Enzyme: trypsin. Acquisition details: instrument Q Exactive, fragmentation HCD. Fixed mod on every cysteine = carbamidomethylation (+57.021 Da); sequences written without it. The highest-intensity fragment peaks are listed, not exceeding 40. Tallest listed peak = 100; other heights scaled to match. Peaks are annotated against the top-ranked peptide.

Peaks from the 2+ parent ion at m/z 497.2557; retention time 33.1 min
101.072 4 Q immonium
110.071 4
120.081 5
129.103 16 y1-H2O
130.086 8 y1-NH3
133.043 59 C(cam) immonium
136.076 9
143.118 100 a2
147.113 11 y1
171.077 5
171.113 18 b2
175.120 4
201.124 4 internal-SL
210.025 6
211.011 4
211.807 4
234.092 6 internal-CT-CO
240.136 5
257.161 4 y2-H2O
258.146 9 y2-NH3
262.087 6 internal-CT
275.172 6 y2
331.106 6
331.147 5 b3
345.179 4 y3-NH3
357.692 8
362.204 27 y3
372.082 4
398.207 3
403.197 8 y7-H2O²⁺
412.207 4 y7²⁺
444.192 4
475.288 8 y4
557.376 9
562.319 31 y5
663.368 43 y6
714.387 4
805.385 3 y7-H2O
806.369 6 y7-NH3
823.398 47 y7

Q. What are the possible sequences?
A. GLCTSLSQK, probability 0.99

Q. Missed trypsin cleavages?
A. The peptide contains none.

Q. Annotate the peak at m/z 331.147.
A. Peak m/z 331.147 -> b3: the first 3 residues (GLC), charge 1+.

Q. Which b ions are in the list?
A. b2 and b3.